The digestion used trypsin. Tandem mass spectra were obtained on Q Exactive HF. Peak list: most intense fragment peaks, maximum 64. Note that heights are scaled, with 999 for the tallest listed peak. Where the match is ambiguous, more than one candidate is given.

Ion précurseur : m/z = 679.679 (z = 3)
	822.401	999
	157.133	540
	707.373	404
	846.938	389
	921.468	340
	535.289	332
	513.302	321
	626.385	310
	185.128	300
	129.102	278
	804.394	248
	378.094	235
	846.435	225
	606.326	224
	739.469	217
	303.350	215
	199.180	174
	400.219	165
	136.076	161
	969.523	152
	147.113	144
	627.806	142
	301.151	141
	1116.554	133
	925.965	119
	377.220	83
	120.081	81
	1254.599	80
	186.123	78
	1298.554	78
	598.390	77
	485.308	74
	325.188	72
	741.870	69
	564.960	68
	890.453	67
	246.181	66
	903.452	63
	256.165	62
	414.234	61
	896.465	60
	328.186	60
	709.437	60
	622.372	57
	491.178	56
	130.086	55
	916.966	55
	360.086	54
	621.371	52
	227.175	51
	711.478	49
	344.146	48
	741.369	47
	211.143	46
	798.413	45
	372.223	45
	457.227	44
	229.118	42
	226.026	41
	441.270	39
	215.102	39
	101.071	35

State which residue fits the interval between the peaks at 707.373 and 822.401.
The match is aspartate (D): gap 115.028, residue mass 115.027.

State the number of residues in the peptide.
The peptide has 19 residues.

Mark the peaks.
147.113 (y(1) +K), 246.181 (y(2) +V), 377.220 (y(3) +M), 535.289 (y(5) +GT), 606.326 (y(6) +A), 707.373 (y(7) +T), 822.401 (y(8) +D), 921.468 (y(9) +V), 1298.554 (y(12) +DDM[Oxidation]), 186.123 (b(2) +GK), 301.151 (b(3) +D), 400.219 (b(4) +V), 513.302 (b(5) +I), 626.385 (b(6) +L), 739.469 (b(7) +I), 969.523 (b(9) +DD), 1116.554 (b(10) +M[Oxidation]), 129.102 (y(1)-H2O), 130.086 (y(1)-NH3), 804.394 (y(8)-H2O), 903.452 (y(9)-H2O), 372.223 (a(4)), 485.308 (a(5)), 598.390 (a(6)), 711.478 (a(7)), 199.180 (internal IL-CO), 215.102 (internal DV), 227.175 (internal IL), 229.118 (internal ID), 328.186 (internal DVI), 344.146 (internal IDD), 378.094 (internal DDM[Oxidation]), 441.270 (internal DVIL), 457.227 (internal LIDD), 491.178 (internal IDDM[Oxidation])

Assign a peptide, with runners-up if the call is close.
GKDVILIDDM[Oxidation]VDTAGTMVK (99%)

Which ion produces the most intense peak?
It is y(8) at m/z 822.401: the last 8 residues (DTAGTMVK), charge 1+.

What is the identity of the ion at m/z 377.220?
The peak at m/z 377.220 comes from y(3), that is, the last 3 residues (MVK), charge 1+.

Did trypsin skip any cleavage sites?
Yes, 1; the enzyme did not cut after K2.